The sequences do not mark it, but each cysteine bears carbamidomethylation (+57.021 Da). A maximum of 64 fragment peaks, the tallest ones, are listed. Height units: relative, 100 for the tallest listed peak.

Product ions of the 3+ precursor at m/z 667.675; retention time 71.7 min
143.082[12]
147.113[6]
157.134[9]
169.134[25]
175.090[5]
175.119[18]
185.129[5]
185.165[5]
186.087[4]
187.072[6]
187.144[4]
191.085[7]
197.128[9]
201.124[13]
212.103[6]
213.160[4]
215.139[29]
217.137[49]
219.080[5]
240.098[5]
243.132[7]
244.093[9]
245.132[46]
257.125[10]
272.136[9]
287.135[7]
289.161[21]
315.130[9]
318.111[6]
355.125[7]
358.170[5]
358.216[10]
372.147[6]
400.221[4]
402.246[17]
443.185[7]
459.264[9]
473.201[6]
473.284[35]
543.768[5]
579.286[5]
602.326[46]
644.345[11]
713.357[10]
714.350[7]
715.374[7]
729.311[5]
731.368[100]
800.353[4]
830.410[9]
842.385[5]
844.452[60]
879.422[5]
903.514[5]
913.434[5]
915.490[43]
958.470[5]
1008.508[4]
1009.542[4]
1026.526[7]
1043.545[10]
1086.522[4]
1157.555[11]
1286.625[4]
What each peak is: 157.134 = int(AI-CO), 175.119 = y1, 185.129 = int(AI), 186.087 = int(GQ), 187.072 = int(AD), 187.144 = int(LT-CO), 197.128 = int(LT-H2O), 215.139 = int(LT), 217.137 = a2, 243.132 = int(IE), 244.093 = int(DQ), 245.132 = b2, 257.125 = int(QQ), 272.136 = y2-NH3, 287.135 = int(TGQ), 289.161 = y2, 315.130 = int(QAD), 358.170 = int(TGQA), 358.216 = b3, 400.221 = int(LTGQ), 402.246 = y3, 443.185 = int(QADQ), 459.264 = b4, 473.284 = y4, 602.326 = y5, 644.345 = b6, 713.357 = y6-H2O, 715.374 = b7, 731.368 = y6, 830.410 = b8, 844.452 = y7, 915.490 = y8, 958.470 = b9, 1026.526 = y9-NH3, 1043.545 = y9, 1086.522 = b10, 1157.555 = b11, 1286.625 = y11
ID: IMLTGQADQQAIEEAINR
ID confidence: 0.99
Next best: -
Mods: none
Monoisotopic mass: 1999.9997 Da
Intensity explained: 80%
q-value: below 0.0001
From protein: histidine kinase (hsfB, Q1D1F8)
Position in protein: 93-110
Precursor neutral mass: 2000.003 Da
Residues the ladder does not order: I1-M2, G5-Q6

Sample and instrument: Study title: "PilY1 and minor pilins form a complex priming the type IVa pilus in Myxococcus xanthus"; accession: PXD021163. Sample origin: Myxococcus xanthus DK 1622. Experimental condition: strain: DK1622 derivative. The protease here was trypsin. The mass spectrometer used for acquisition was Q Exactive.